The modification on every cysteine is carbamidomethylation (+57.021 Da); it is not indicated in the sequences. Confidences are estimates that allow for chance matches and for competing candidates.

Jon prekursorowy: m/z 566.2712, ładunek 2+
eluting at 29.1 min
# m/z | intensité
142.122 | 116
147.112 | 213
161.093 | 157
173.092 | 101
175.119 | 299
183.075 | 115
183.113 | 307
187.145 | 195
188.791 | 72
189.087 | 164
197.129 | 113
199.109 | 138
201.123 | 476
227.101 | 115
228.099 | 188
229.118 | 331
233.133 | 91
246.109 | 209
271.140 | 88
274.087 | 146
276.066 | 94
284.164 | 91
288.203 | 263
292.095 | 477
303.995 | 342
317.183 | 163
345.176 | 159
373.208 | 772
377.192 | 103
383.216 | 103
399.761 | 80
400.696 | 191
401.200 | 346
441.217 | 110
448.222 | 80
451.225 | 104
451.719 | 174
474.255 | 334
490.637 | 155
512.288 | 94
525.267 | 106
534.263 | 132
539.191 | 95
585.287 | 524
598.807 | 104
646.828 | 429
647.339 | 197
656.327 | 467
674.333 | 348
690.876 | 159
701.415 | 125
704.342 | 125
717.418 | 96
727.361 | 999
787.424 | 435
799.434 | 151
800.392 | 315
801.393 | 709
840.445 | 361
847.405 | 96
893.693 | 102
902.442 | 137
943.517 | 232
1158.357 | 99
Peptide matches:
* GSM[+15.9949]IAAPDPEK, probability 0.99
PTMs: oxidation on M3 | Elemental formula: C47H78N12O18S | Monoisotopic mass: 1130.5278 Da | Error: +0.1 ppm | Cleavages seen: 6 of 10 | Order not shown by the fragments: G1-M3, P7-D8, P9-E10
Fragment assignments:
y7: 727.361
y3: 373.208
y5: 585.287
b3: 292.095
y6: 656.327
y8: 840.445
y1: 147.112
b3-CH4SO: 228.099
b3-H2O: 274.087

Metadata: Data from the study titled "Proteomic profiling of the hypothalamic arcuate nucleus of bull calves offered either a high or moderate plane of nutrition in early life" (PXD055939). Taxonomy: Bos taurus. The protease used was trypsin. Instrument: Q Exactive HF; fragmentation: HCD.